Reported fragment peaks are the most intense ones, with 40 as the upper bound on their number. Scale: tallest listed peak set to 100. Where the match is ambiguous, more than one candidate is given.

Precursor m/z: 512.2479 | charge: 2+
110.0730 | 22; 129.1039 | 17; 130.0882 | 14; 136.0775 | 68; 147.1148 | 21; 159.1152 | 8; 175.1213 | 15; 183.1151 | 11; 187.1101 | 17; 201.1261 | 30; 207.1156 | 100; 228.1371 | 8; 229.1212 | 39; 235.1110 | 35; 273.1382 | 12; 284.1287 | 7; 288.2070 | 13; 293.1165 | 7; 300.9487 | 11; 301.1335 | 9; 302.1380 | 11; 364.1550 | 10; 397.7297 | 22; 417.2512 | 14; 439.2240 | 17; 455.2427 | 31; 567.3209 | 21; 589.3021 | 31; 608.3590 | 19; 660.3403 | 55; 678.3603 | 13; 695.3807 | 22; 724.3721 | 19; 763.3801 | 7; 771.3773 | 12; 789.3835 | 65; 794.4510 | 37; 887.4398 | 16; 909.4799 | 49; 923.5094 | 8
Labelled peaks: {"175.1213": "y1", "288.2070": "y2", "417.2512": "y3", "589.3021": "y5", "660.3403": "y6", "789.3835": "y7", "235.1110": "b2", "364.1550": "b3", "771.3773": "y7-H2O", "207.1156": "a2", "293.1165": "int. YE", "136.0775": "imm(Y)"}
Candidates:
* AYEAGDEIR	firm, 99%
Mods: none | Molecular formula: C43H66N12O17 | Monoisotopic mass: 1022.4669 Da | Precursor error: +14.0 ppm | Intensity explained: 45% | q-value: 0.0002 | Residues whose order the peaks leave open: A1-Y2, G5-D6

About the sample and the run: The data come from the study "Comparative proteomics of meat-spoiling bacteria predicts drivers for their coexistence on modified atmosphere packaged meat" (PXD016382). Conditions of this sample: material: bacterial cells; medium: meat simulation medium; time: exponential growth phase. enzyme=trypsin. The peptide ions were fragmented by HCD; the mass spectrometer was Q Exactive HF-X.